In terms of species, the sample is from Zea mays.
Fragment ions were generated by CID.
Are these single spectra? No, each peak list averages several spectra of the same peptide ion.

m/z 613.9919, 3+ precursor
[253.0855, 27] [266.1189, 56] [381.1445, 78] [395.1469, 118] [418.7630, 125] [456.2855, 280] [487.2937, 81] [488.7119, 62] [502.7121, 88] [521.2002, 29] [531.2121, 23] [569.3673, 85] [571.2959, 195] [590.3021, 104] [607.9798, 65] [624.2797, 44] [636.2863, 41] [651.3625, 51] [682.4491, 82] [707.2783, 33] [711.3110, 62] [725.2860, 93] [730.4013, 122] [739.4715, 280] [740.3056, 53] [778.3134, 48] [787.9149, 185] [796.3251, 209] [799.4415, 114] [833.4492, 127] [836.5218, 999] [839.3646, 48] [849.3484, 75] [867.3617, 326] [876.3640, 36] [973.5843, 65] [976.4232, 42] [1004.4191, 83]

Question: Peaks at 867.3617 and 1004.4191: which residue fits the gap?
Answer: The two peaks differ by 137.0574; this matches histidine (H), residue mass 137.0589.

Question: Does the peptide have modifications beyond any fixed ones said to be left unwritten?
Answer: None.

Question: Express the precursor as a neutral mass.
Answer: 1838.954 Da, the result of (m/z minus 1.00728) times 3.

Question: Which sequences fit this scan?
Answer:
- AGHDGTWAAHPGLIPAIR (0.99)

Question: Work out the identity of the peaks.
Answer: [(253.0855, "internal HD"), (266.1189, "b3"), (381.1445, "b4"), (418.7630, "y8++"), (456.2855, "y4"), (487.2937, "y9++"), (502.7121, "b10++"), (521.2002, "b6-H2O"), (569.3673, "y5"), (571.2959, "y16+++"), (590.3021, "y17+++"), (607.9798, "p-H2O+++"), (636.2863, "b13++"), (651.3625, "y12++"), (682.4491, "y6"), (707.2783, "b7-H2O"), (725.2860, "b7"), (730.4013, "y14++"), (739.4715, "y7"), (778.3134, "b8-H2O"), (787.9149, "y15++"), (796.3251, "b8"), (836.5218, "y8"), (839.3646, "a9"), (849.3484, "b9-H2O"), (867.3617, "b9"), (973.5843, "y9"), (976.4232, "a10"), (1004.4191, "b10")]